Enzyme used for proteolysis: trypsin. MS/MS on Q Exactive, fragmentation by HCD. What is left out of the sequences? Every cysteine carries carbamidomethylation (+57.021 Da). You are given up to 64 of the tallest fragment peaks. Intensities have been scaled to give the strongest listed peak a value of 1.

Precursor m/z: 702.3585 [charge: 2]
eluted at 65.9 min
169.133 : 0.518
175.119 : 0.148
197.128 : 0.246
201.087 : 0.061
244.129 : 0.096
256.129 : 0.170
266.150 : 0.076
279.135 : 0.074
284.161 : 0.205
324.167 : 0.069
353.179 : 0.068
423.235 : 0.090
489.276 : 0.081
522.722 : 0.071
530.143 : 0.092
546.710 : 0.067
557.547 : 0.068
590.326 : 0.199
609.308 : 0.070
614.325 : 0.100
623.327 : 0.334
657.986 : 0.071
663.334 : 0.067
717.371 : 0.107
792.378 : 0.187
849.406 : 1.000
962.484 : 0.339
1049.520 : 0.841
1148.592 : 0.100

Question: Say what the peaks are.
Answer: y9 (849.406); y11 (1049.520); PV-CO internal (169.133); y10 (962.484); y13(2+) (623.327); PV internal (197.128); PVS internal (284.161); y6 (590.326); y8 (792.378); b3 (256.129); y1 (175.119); y12 (1148.592); y13-H2O(2+) (614.325); y5 (489.276); PVS-H2O internal (266.150); y7(2+) (353.179)

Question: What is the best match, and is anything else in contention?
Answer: {"SAPVSLGSDTGGSIR": "high"}

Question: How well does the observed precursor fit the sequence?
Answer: Calculation gives m/z 702.3599, hence an error of -2.0 ppm.